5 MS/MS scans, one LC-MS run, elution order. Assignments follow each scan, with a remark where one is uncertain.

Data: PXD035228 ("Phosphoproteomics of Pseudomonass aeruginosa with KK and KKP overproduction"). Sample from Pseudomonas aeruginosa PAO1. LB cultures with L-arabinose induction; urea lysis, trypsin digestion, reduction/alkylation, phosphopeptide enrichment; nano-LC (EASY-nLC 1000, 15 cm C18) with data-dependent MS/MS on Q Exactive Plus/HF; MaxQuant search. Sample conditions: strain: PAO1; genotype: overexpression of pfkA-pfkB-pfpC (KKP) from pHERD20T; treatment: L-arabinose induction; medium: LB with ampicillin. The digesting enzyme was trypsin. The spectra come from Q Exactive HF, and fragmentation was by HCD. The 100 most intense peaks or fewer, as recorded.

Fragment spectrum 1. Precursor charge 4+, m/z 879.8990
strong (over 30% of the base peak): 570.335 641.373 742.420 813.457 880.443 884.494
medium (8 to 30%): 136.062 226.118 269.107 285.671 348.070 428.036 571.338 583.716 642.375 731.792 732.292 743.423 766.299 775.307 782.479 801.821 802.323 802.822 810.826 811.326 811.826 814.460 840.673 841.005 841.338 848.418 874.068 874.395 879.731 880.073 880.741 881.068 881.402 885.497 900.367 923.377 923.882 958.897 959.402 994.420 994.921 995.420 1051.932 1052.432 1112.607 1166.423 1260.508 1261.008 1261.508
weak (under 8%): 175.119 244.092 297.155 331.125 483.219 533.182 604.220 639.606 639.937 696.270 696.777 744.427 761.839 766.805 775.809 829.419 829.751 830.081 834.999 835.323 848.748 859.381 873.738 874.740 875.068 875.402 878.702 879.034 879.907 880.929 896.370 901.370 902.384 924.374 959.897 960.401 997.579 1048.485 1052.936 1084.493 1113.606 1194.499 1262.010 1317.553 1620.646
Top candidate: MHT[+79.9663]DTTRENPQASAPQAADSSQDLAATAPGQLR
Conf.: weak, 55%
Next best: MHTDT[+79.9663]TRENPQASAPQAADSSQDLAATAPGQLR [very weak, 25%]; MHTDTT[+79.9663]RENPQASAPQAADSSQDLAATAPGQLR [very weak, 20%]
The doubt is over which residue is modified.
Taxon: Pseudomonas aeruginosa
Annotated peaks for the first candidate: 175.119 (y1), 226.118 (PQ internal), 244.092 (EN internal), 269.107 (b2), 285.671 (y5^2+), 297.155 (PQA internal), 331.125 (SQD internal), 483.219 (PQAAD internal), 570.335 (y5), 571.338 (y5 isotope), 583.716 (b9^2+), 639.606 (b17^3+), 639.937 (b17^3+ isotope), 641.373 (y6), 642.375 (y6 isotope), 696.270 (b11^2+), 696.777 (b11^2+ isotope), 731.792 (b12^2+), 732.292 (b12^2+ isotope), 742.420 (y7), 743.423 (y7 isotope), 744.427 (y7 2nd isotope), 761.839 (b14-98^2+), 766.299 (b13-18^2+), 766.805 (b13-18^2+ isotope), 775.307 (b13^2+), 775.809 (b13^2+ isotope), 801.821 (b14-18^2+), 802.323 (b14-18^2+ isotope), 802.822 (b14-18^2+ 2nd isotope), 810.826 (b14^2+), 811.326 (b14^2+ isotope), 811.826 (b14^2+ 2nd isotope), 813.457 (y8), 814.460 (y8 isotope), 840.673 (b23^3+), 841.005 (b23^3+ isotope), 841.338 (b23^3+ 2nd isotope), 884.494 (y9), 885.497 (y9 isotope), 923.377 (b16^2+), 923.882 (b16^2+ isotope), 958.897 (b17^2+), 959.402 (b27^3+), 994.420 (b18^2+), 994.921 (b18^2+ isotope), 995.420 (b18^2+ 2nd isotope), 997.579 (y10), 1051.932 (b19^2+), 1052.432 (b19^2+ isotope), 1052.936 (b19^2+ 2nd isotope), 1112.607 (y11), 1113.606 (y11 isotope), 1166.423 (b9), 1260.508 (b23^2+), 1261.008 (b23^2+ isotope), 1261.508 (b23^2+ 2nd isotope), 1262.010 (b23^2+ 3rd isotope), 1620.646 (b14)

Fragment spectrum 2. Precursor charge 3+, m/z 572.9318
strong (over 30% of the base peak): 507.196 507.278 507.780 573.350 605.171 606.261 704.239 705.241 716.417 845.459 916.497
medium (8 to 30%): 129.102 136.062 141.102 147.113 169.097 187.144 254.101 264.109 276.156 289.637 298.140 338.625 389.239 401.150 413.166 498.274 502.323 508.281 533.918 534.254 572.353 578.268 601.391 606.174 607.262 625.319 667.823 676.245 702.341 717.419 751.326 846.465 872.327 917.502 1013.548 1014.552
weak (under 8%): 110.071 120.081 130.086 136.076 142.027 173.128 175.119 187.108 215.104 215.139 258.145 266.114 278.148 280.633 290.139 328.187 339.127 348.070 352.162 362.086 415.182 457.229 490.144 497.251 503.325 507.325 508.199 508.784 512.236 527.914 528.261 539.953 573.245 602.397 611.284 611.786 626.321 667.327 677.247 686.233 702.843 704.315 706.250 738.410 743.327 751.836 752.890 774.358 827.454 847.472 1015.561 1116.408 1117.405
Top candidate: S[+79.9663]GHQDVPAEDVIIEK
Conf.: very strong, 99%
Explained intensity: 73%
Taxon: Pseudomonas aeruginosa
Annotated peaks: 110.071 (H immonium), 129.102 (y1-18), 130.086 (y1-17), 141.102 (PA-28 internal), 147.113 (y1), 169.097 (PA internal), 187.108 (DV-28 internal), 215.104 (DV internal), 254.101 (b5-98^2+), 258.145 (y2-18), 264.109 (b3-98), 276.156 (y2), 298.140 (PAE internal), 328.187 (DVI internal), 352.162 (b7-98^2+), 362.086 (b3), 389.239 (y3), 401.150 (b7^2+), 413.166 (PAED internal), 415.182 (AEDV internal), 457.229 (EDVI internal), 490.144 (b4), 498.274 (y9-18^2+), 502.323 (y4), 503.325 (y4 isotope), 507.196 (b5-98), 507.278 (y9^2+), 507.780 (y9^2+ isotope), 508.281 (y9^2+ 2nd isotope), 508.784 (y9^2+ 3rd isotope), 512.236 (PAEDV internal), 601.391 (y5), 602.397 (y5 isotope), 605.171 (b5), 606.174 (b5 isotope), 606.261 (b6-98), 607.262 (b6-98 isotope), 625.319 (PAEDVI internal), 626.321 (PAEDVI internal isotope), 676.245 (a6), 677.247 (a6 isotope), 686.233 (b6-18), 704.239 (b6), 705.241 (b6 isotope), 706.250 (b6 2nd isotope), 716.417 (y6), 717.419 (y6 isotope), 774.358 (b8-98), 827.454 (y7-18), 845.459 (y7), 846.465 (y7 isotope), 847.472 (y7 2nd isotope), 872.327 (b8), 916.497 (y8), 917.502 (y8 isotope), 1013.548 (y9), 1014.552 (y9 isotope), 1015.561 (y9 2nd isotope), 1116.408 (b10), 1117.405 (b10 isotope)

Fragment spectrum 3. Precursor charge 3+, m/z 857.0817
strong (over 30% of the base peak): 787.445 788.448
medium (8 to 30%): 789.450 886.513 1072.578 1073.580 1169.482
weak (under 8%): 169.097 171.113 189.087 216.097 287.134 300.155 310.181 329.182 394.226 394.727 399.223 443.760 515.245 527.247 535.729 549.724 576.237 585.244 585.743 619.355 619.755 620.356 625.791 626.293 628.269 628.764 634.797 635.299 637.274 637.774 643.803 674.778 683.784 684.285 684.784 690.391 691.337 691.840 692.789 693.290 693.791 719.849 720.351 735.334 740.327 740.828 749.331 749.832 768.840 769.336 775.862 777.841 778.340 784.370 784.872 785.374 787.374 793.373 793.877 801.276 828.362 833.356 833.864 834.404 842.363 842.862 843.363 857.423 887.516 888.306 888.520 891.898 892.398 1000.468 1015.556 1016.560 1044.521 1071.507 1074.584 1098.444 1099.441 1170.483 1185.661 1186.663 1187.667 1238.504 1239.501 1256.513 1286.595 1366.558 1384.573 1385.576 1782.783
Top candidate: TSS[+79.9663]SSDRSPLASQLGEVPAPLYAR
Conf.: weak, 40%
Next best: TSSS[+79.9663]SDRSPLASQLGEVPAPLYAR [very weak, 25%]; TSSSS[+79.9663]DRSPLASQLGEVPAPLYAR [very weak, 20%]
The doubt is over which residue is modified.
Taxon: Pseudomonas aeruginosa
Annotated peaks for the first candidate: 169.097 (PA internal), 171.113 (LG internal), 189.087 (b2), 216.097 (SQ internal), 287.134 (ASQ internal), 300.155 (LGE internal), 310.181 (y5^2+), 329.182 (SQL internal), 394.226 (y7^2+), 394.727 (y7^2+ isotope), 399.223 (LGEV internal), 443.760 (y8^2+), 549.724 (b10^2+), 576.237 (b11-18^2+), 585.244 (b11^2+), 585.743 (b11^2+ isotope), 619.355 (y5), 619.755 (b12-18^2+), 620.356 (y5 isotope), 643.803 (b13-98^2+), 683.784 (b13-18^2+), 684.285 (b13-18^2+ isotope), 684.784 (b13-18^2+ 2nd isotope), 690.391 (y6), 692.789 (b13^2+), 693.290 (b13^2+ isotope), 693.791 (b13^2+ 2nd isotope), 740.327 (b14-18^2+), 740.828 (b14-18^2+ isotope), 749.331 (b14^2+), 749.832 (b14^2+ isotope), 768.840 (b15-18^2+), 769.336 (b15-17^2+), 777.841 (b15^2+), 778.340 (b15^2+ isotope), 787.445 (y7), 788.448 (y7 isotope), 789.450 (y7 2nd isotope), 793.373 (b16-98^2+), 793.877 (b16-98^2+ isotope), 801.276 (b7), 833.356 (b16-18^2+), 833.864 (b16-18^2+ isotope), 842.363 (b16^2+), 842.862 (b16^2+ isotope), 843.363 (b16^2+ 2nd isotope), 886.513 (y8), 887.516 (y8 isotope), 888.306 (b8), 888.520 (y8 2nd isotope), 891.898 (b17^2+), 892.398 (b17^2+ isotope), 1000.468 (b10-98), 1015.556 (y9), 1016.560 (y9 isotope), 1071.507 (b11-98), 1072.578 (y10), 1073.580 (y10 isotope), 1074.584 (y10 2nd isotope), 1098.444 (b10), 1099.441 (b10 isotope), 1169.482 (b11), 1170.483 (b11 isotope), 1185.661 (y11), 1186.663 (y11 isotope), 1187.667 (y11 2nd isotope), 1238.504 (b12-18), 1239.501 (b12-18 isotope), 1256.513 (b12), 1286.595 (b13-98), 1366.558 (b13-18), 1384.573 (b13), 1385.576 (b13 isotope), 1782.783 (b17)

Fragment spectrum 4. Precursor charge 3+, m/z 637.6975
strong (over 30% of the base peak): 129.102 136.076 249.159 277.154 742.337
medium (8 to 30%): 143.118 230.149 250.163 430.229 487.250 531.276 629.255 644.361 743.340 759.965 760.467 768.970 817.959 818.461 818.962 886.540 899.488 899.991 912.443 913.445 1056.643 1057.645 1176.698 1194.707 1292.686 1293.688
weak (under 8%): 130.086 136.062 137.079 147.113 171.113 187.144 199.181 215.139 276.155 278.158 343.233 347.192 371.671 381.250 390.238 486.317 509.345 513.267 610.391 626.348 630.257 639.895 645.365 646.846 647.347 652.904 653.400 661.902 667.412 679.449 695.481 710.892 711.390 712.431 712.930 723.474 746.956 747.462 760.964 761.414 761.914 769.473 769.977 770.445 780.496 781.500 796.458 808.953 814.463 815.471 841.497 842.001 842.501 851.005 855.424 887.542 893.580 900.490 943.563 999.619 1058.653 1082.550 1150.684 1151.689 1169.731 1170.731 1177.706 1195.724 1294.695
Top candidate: LYLTKPLGIGILTT[+79.9663]AEK
Conf.: strong, 90%
Explained intensity: 81%
Taxon: Pseudomonas aeruginosa
Annotated peaks: 129.102 (y1-18), 130.086 (y1-17), 136.076 (Y immonium), 137.079 (Y immonium isotope), 143.118 (LG-28 internal), 147.113 (y1), 171.113 (LG internal), 187.144 (LT-28 internal), 215.139 (LT internal), 230.149 (TK internal), 249.159 (a2), 250.163 (a2 isotope), 276.155 (y2), 277.154 (b2), 278.158 (b2 isotope), 343.233 (LTK internal), 347.192 (y3), 371.671 (y6^2+), 381.250 (PLGI internal), 390.238 (b3), 430.229 (y4-98), 513.267 (y9^2+), 531.276 (y5-98), 629.255 (y5), 630.257 (y5 isotope), 644.361 (y6-98), 645.365 (y6-98 isotope), 646.846 (y12^2+), 647.347 (y12^2+ isotope), 661.902 (y13-98^2+), 710.892 (y13^2+), 711.390 (y13^2+ isotope), 712.431 (y14-98^2+), 712.930 (y14-98^2+ isotope), 742.337 (y6), 743.340 (y6 isotope), 761.414 (y14^2+), 761.914 (y14^2+ isotope), 768.970 (y15-98^2+), 769.473 (y15-98^2+ isotope), 769.977 (y15-98^2+ 2nd isotope), 808.953 (y15-18^2+), 814.463 (y8-98), 815.471 (y8-98 isotope), 817.959 (y15^2+), 818.461 (y15^2+ isotope), 818.962 (y15^2+ 2nd isotope), 855.424 (y7), 886.540 (b8), 887.542 (b8 isotope), 899.488 (y16^2+), 899.991 (y16^2+ isotope), 900.490 (y16^2+ 2nd isotope), 912.443 (y8), 913.445 (y8 isotope), 999.619 (b9), 1056.643 (b10), 1057.645 (b10 isotope), 1058.653 (b10 2nd isotope), 1082.550 (y10), 1169.731 (b11), 1170.731 (b11 isotope), 1194.707 (y12-98), 1292.686 (y12), 1293.688 (y12 isotope), 1294.695 (y12 2nd isotope)

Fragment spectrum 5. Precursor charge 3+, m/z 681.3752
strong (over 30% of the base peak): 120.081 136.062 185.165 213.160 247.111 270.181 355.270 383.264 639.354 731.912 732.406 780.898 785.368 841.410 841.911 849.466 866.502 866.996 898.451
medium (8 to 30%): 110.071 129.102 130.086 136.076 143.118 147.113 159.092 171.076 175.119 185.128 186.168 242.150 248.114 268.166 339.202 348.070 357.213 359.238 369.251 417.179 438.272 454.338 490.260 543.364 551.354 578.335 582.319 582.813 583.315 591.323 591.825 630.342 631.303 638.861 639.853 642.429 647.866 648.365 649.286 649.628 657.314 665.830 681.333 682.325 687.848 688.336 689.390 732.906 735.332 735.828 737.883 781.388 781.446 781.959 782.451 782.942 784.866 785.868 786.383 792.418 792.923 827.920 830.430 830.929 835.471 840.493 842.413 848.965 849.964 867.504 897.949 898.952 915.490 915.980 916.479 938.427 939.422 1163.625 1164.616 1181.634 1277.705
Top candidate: LVGLVSVLGSGNS[+79.9663]HVAILAR
Conf.: weak, 60%
Next best: LVGLVSVLGS[+79.9663]GNSHVAILAR [very weak, 35%]; LVGLVS[+79.9663]VLGSGNSHVAILAR [very weak, 5%]
The doubt is over which residue is modified.
Taxon: Pseudomonas aeruginosa
Annotated peaks for the first candidate: 110.071 (H immonium), 175.119 (y1), 185.165 (a2), 186.168 (a2 isotope), 213.160 (b2), 270.181 (b3), 355.270 (a4), 357.213 (GLVS internal), 359.238 (y3), 369.251 (VGLV internal), 383.264 (b4), 543.364 (y5), 551.354 (b6-18), 582.319 (y12-98^2+), 631.303 (y12^2+), 638.861 (y13-98^2+), 642.429 (y6), 687.848 (y13^2+), 731.912 (y15-98^2+), 780.898 (y15^2+), 781.446 (y16-98^2+), 830.430 (y16^2+), 830.929 (y16^2+ isotope), 866.502 (y18-98^2+), 866.996 (y18-98^2+ isotope), 867.504 (y18-98^2+ 2nd isotope), 915.490 (y18^2+), 1163.625 (y12-98)